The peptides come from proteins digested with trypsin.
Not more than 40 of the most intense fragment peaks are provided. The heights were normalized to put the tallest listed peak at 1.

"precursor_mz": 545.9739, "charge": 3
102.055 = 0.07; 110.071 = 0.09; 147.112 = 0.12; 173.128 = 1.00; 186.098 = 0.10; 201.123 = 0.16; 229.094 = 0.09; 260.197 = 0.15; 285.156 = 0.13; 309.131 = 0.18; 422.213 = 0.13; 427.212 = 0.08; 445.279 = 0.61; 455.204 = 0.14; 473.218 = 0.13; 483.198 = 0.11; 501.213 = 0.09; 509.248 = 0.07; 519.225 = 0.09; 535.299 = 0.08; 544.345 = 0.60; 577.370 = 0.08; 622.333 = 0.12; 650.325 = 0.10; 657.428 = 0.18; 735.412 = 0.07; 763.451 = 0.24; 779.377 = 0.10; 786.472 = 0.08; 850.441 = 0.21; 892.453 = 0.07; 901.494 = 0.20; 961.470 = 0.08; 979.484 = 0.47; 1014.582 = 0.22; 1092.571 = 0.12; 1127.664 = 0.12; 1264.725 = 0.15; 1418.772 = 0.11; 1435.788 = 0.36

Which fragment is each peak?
[(147.112, "y1"), (260.197, "y2"), (445.279, "y4"), (544.345, "y5"), (657.428, "y6"), (786.472, "y7"), (901.494, "y8"), (1014.582, "y9"), (1127.664, "y10"), (1264.725, "y11"), (1435.788, "y13"), (201.123, "b2"), (509.248, "b5"), (622.333, "b6"), (735.412, "b7"), (850.441, "b8"), (979.484, "b9"), (1092.571, "b10"), (1418.772, "y13-NH3"), (961.470, "b9-H2O"), (173.128, "a2"), (285.156, "internal LNG"), (309.131, "internal NGH"), (422.213, "internal LNGH"), (102.055, "immonium E"), (110.071, "immonium H")]

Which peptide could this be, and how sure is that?
SLNGHLLDELVGQLK
ID confidence: almost certain
Next best: none in contention

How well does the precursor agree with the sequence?
Theoretical m/z 545.9737; mass error +0.4 ppm.